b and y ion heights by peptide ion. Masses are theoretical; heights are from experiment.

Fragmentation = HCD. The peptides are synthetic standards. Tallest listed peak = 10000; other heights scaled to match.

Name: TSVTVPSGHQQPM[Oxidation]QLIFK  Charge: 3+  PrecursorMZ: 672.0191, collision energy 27
MZ:147.1128, RelativeIntensity:219, assignment:y1
MZ:189.0870, RelativeIntensity:364, assignment:b2
MZ:288.1554, RelativeIntensity:138, assignment:b3
MZ:294.1812, RelativeIntensity:234, assignment:y2
MZ:389.2031, RelativeIntensity:256, assignment:b4
MZ:488.2715, RelativeIntensity:54, assignment:b5
MZ:610.3069, RelativeIntensity:176, assignment:b12++
MZ:671.8505, RelativeIntensity:2433, assignment:y11++
MZ:672.3563, RelativeIntensity:10000, assignment:b7
MZ:763.8928, RelativeIntensity:2839, assignment:y13++
MZ:804.3959, RelativeIntensity:156, assignment:b15++
MZ:813.4271, RelativeIntensity:454, assignment:y14++
MZ:863.9509, RelativeIntensity:547, assignment:y15++
MZ:892.4961, RelativeIntensity:223, assignment:y7
MZ:913.4851, RelativeIntensity:292, assignment:y16++

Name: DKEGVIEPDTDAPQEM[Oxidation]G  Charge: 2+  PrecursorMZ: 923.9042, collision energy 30
MZ:223.0747, RelativeIntensity:2825, assignment:y2
MZ:352.1173, RelativeIntensity:1449, assignment:y3
MZ:373.1718, RelativeIntensity:394, assignment:b3
MZ:480.1759, RelativeIntensity:468, assignment:y4
MZ:529.2617, RelativeIntensity:1482, assignment:b5
MZ:577.2286, RelativeIntensity:10000, assignment:y5
MZ:642.3457, RelativeIntensity:2354, assignment:b6
MZ:648.2657, RelativeIntensity:1254, assignment:y6
MZ:771.3883, RelativeIntensity:3708, assignment:b7
MZ:812.8705, RelativeIntensity:449, assignment:b15++
MZ:1076.4200, RelativeIntensity:2430, assignment:y10
MZ:1199.5426, RelativeIntensity:1155, assignment:b11
MZ:1270.5797, RelativeIntensity:2969, assignment:b12
MZ:1495.6910, RelativeIntensity:639, assignment:b14
MZ:1624.7336, RelativeIntensity:451, assignment:b15

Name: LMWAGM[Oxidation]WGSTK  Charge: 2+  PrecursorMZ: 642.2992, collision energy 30
MZ:147.1128, RelativeIntensity:1675, assignment:y1
MZ:245.1318, RelativeIntensity:3271, assignment:b2
MZ:248.1605, RelativeIntensity:1074, assignment:y2
MZ:335.1925, RelativeIntensity:1376, assignment:y3
MZ:392.2140, RelativeIntensity:3479, assignment:y4
MZ:431.2112, RelativeIntensity:1090, assignment:b3
MZ:502.2483, RelativeIntensity:1093, assignment:b4
MZ:520.2369, RelativeIntensity:3276, assignment:y9++
MZ:578.2933, RelativeIntensity:3591, assignment:y5
MZ:585.7571, RelativeIntensity:1427, assignment:y10++
MZ:725.3287, RelativeIntensity:843, assignment:y6
MZ:782.3502, RelativeIntensity:7178, assignment:y7
MZ:853.3873, RelativeIntensity:7529, assignment:y8
MZ:1039.4666, RelativeIntensity:10000, assignment:y9
MZ:1170.5071, RelativeIntensity:1210, assignment:y10

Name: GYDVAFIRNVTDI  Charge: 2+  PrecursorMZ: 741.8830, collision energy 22
MZ:132.1019, RelativeIntensity:1107, assignment:y1
MZ:221.0921, RelativeIntensity:1779, assignment:b2
MZ:247.1288, RelativeIntensity:6792, assignment:y2
MZ:336.1190, RelativeIntensity:10000, assignment:b3
MZ:348.1765, RelativeIntensity:6826, assignment:y3
MZ:435.1874, RelativeIntensity:4626, assignment:b4
MZ:447.2449, RelativeIntensity:450, assignment:y4
MZ:461.7427, RelativeIntensity:55, assignment:b8++
MZ:506.2245, RelativeIntensity:5161, assignment:b5
MZ:518.7642, RelativeIntensity:706, assignment:b9++
MZ:524.7929, RelativeIntensity:195, assignment:y9++
MZ:561.2878, RelativeIntensity:880, assignment:y5
MZ:568.2984, RelativeIntensity:2656, assignment:b10++
MZ:574.3271, RelativeIntensity:375, assignment:y10++
MZ:618.8222, RelativeIntensity:3975, assignment:b11++
MZ:631.8406, RelativeIntensity:308, assignment:y11++
MZ:653.2930, RelativeIntensity:3125, assignment:b6
MZ:676.3357, RelativeIntensity:5151, assignment:b12++
MZ:717.3890, RelativeIntensity:6162, assignment:y6
MZ:766.3770, RelativeIntensity:2212, assignment:b7
MZ:830.4730, RelativeIntensity:4812, assignment:y7
MZ:922.4781, RelativeIntensity:1749, assignment:b8
MZ:977.5414, RelativeIntensity:8325, assignment:y8
MZ:1036.5210, RelativeIntensity:1024, assignment:b9
MZ:1048.5786, RelativeIntensity:9302, assignment:y9
MZ:1135.5895, RelativeIntensity:6455, assignment:b10
MZ:1147.6470, RelativeIntensity:1394, assignment:y10
MZ:1236.6372, RelativeIntensity:3518, assignment:b11
MZ:1262.6740, RelativeIntensity:1355, assignment:y11
MZ:1351.6641, RelativeIntensity:1136, assignment:b12

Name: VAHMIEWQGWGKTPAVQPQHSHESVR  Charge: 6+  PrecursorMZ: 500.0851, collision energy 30
MZ:171.1128, RelativeIntensity:506, assignment:b2
MZ:175.1190, RelativeIntensity:1051, assignment:y1
MZ:308.1717, RelativeIntensity:2185, assignment:b3
MZ:357.6801, RelativeIntensity:185, assignment:y6++
MZ:359.5126, RelativeIntensity:969, assignment:y9+++
MZ:361.2194, RelativeIntensity:778, assignment:y3
MZ:426.2096, RelativeIntensity:1941, assignment:y7++
MZ:434.2127, RelativeIntensity:271, assignment:b7++
MZ:439.2122, RelativeIntensity:1594, assignment:b4
MZ:458.9006, RelativeIntensity:179, assignment:y12+++
MZ:490.2620, RelativeIntensity:1068, assignment:y4
MZ:491.2515, RelativeIntensity:1798, assignment:y13+++
MZ:498.2420, RelativeIntensity:315, assignment:b8++
MZ:538.7653, RelativeIntensity:10000, assignment:y9++
MZ:552.2963, RelativeIntensity:1377, assignment:b5
MZ:602.7945, RelativeIntensity:198, assignment:y10++
MZ:627.3209, RelativeIntensity:1338, assignment:y5
MZ:652.3287, RelativeIntensity:630, assignment:y11++
MZ:667.6732, RelativeIntensity:706, assignment:y18+++
MZ:681.3389, RelativeIntensity:2852, assignment:b6
MZ:687.8473, RelativeIntensity:621, assignment:y12++
MZ:714.3529, RelativeIntensity:1750, assignment:y6
MZ:736.3737, RelativeIntensity:1992, assignment:y13++
MZ:762.8745, RelativeIntensity:726, assignment:b13++
MZ:772.3858, RelativeIntensity:243, assignment:y20+++
MZ:786.8975, RelativeIntensity:290, assignment:y14++
MZ:846.9194, RelativeIntensity:272, assignment:b15++
MZ:851.4119, RelativeIntensity:2208, assignment:y7
MZ:867.4182, RelativeIntensity:265, assignment:b7
MZ:995.4767, RelativeIntensity:222, assignment:b8
MZ:1052.4982, RelativeIntensity:225, assignment:b9
MZ:1076.5232, RelativeIntensity:862, assignment:y9

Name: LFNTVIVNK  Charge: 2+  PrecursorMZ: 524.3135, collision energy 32
MZ:147.1128, RelativeIntensity:1208, assignment:y1
MZ:261.1557, RelativeIntensity:7832, assignment:y2
MZ:261.1598, RelativeIntensity:7832, assignment:b2
MZ:286.6920, RelativeIntensity:41, assignment:y5++
MZ:360.2242, RelativeIntensity:4351, assignment:y3
MZ:375.2027, RelativeIntensity:679, assignment:b3
MZ:467.7715, RelativeIntensity:118, assignment:y8++
MZ:473.3082, RelativeIntensity:4194, assignment:y4
MZ:476.2504, RelativeIntensity:481, assignment:b4
MZ:572.3766, RelativeIntensity:2479, assignment:y5
MZ:575.3188, RelativeIntensity:458, assignment:b5
MZ:673.4243, RelativeIntensity:2991, assignment:y6
MZ:688.4028, RelativeIntensity:94, assignment:b6
MZ:787.4672, RelativeIntensity:10000, assignment:y7
MZ:787.4713, RelativeIntensity:10000, assignment:b7
MZ:934.5356, RelativeIntensity:2668, assignment:y8

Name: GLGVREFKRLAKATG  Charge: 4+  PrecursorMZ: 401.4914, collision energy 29
MZ:171.1128, RelativeIntensity:320, assignment:b2
MZ:177.0870, RelativeIntensity:485, assignment:y2
MZ:228.1343, RelativeIntensity:17, assignment:b3
MZ:248.1241, RelativeIntensity:33, assignment:y3
MZ:331.2064, RelativeIntensity:58, assignment:y9+++
MZ:358.7243, RelativeIntensity:21, assignment:y7++
MZ:374.2206, RelativeIntensity:29, assignment:y10+++
MZ:376.2191, RelativeIntensity:14, assignment:y4
MZ:422.7718, RelativeIntensity:32, assignment:y8++
MZ:426.2543, RelativeIntensity:59, assignment:y11+++
MZ:459.2771, RelativeIntensity:403, assignment:y12+++
MZ:478.2843, RelativeIntensity:10000, assignment:y13+++
MZ:496.3060, RelativeIntensity:68, assignment:y9++
MZ:509.9755, RelativeIntensity:23, assignment:b14+++
MZ:515.9790, RelativeIntensity:232, assignment:y14+++
MZ:560.3402, RelativeIntensity:29, assignment:y6
MZ:560.8273, RelativeIntensity:40, assignment:y10++
MZ:612.3464, RelativeIntensity:25, assignment:b6

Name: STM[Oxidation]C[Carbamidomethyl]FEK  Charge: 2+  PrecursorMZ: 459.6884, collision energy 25
MZ:147.1128, RelativeIntensity:2732, assignment:y1
MZ:189.0870, RelativeIntensity:4282, assignment:b2
MZ:276.1554, RelativeIntensity:1020, assignment:y2
MZ:365.6486, RelativeIntensity:1777, assignment:y5++
MZ:416.1724, RelativeIntensity:4666, assignment:y6++
MZ:583.2545, RelativeIntensity:3821, assignment:y4
MZ:643.2214, RelativeIntensity:378, assignment:b5
MZ:730.2899, RelativeIntensity:10000, assignment:y5
MZ:772.2640, RelativeIntensity:403, assignment:b6
MZ:831.3375, RelativeIntensity:600, assignment:y6

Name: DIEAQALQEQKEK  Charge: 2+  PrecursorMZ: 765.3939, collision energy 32
MZ:147.1128, RelativeIntensity:1149, assignment:y1
MZ:229.1183, RelativeIntensity:7104, assignment:b2
MZ:276.1554, RelativeIntensity:1172, assignment:y2
MZ:358.1609, RelativeIntensity:6646, assignment:b3
MZ:404.2504, RelativeIntensity:2052, assignment:y3
MZ:429.1980, RelativeIntensity:3630, assignment:b4
MZ:451.7507, RelativeIntensity:131, assignment:y7++
MZ:487.2693, RelativeIntensity:448, assignment:y8++
MZ:532.3090, RelativeIntensity:1881, assignment:y4
MZ:551.2986, RelativeIntensity:978, assignment:y9++
MZ:557.2566, RelativeIntensity:1203, assignment:b5
MZ:586.8171, RelativeIntensity:3577, assignment:y10++
MZ:628.2937, RelativeIntensity:2732, assignment:b6
MZ:651.3384, RelativeIntensity:4817, assignment:y11++
MZ:661.3515, RelativeIntensity:2815, assignment:y5
MZ:707.8804, RelativeIntensity:1164, assignment:y12++
MZ:741.3777, RelativeIntensity:739, assignment:b7
MZ:789.4101, RelativeIntensity:4033, assignment:y6
MZ:869.4363, RelativeIntensity:191, assignment:b8
MZ:902.4942, RelativeIntensity:6426, assignment:y7
MZ:973.5313, RelativeIntensity:10000, assignment:y8
MZ:998.4789, RelativeIntensity:204, assignment:b9
MZ:1101.5898, RelativeIntensity:4050, assignment:y9
MZ:1126.5375, RelativeIntensity:125, assignment:b10
MZ:1172.6270, RelativeIntensity:5078, assignment:y10
MZ:1301.6696, RelativeIntensity:2720, assignment:y11
MZ:1383.6750, RelativeIntensity:501, assignment:b12

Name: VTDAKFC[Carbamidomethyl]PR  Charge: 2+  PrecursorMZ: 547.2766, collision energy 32
MZ:175.1190, RelativeIntensity:473, assignment:y1
MZ:201.1234, RelativeIntensity:1587, assignment:b2
MZ:272.1717, RelativeIntensity:1191, assignment:y2
MZ:316.1503, RelativeIntensity:1893, assignment:b3
MZ:354.1865, RelativeIntensity:1476, assignment:y5++
MZ:387.1874, RelativeIntensity:684, assignment:b4
MZ:389.7051, RelativeIntensity:4490, assignment:y6++
MZ:432.2024, RelativeIntensity:2257, assignment:y3
MZ:447.2185, RelativeIntensity:3518, assignment:y7++
MZ:497.7424, RelativeIntensity:8105, assignment:y8++
MZ:515.2824, RelativeIntensity:255, assignment:b5
MZ:579.2708, RelativeIntensity:10000, assignment:y4
MZ:662.3508, RelativeIntensity:271, assignment:b6
MZ:707.3657, RelativeIntensity:4172, assignment:y5
MZ:778.4028, RelativeIntensity:3572, assignment:y6
MZ:822.3815, RelativeIntensity:153, assignment:b7
MZ:893.4298, RelativeIntensity:6025, assignment:y7
MZ:994.4775, RelativeIntensity:1582, assignment:y8

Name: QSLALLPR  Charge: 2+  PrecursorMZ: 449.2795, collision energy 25
MZ:175.1190, RelativeIntensity:706, assignment:y1
MZ:216.0979, RelativeIntensity:2031, assignment:b2
MZ:249.6736, RelativeIntensity:118, assignment:y4++
MZ:272.1717, RelativeIntensity:6064, assignment:y2
MZ:285.1921, RelativeIntensity:356, assignment:y5++
MZ:329.1819, RelativeIntensity:1080, assignment:b3
MZ:341.7342, RelativeIntensity:428, assignment:y6++
MZ:385.2502, RelativeIntensity:10000, assignment:y7++
MZ:385.2558, RelativeIntensity:10000, assignment:y3
MZ:400.2191, RelativeIntensity:457, assignment:b4
MZ:498.3398, RelativeIntensity:9961, assignment:y4
MZ:513.3031, RelativeIntensity:121, assignment:b5
MZ:569.3770, RelativeIntensity:9585, assignment:y5
MZ:626.3872, RelativeIntensity:43, assignment:b6
MZ:682.4610, RelativeIntensity:5952, assignment:y6
MZ:769.4930, RelativeIntensity:1926, assignment:y7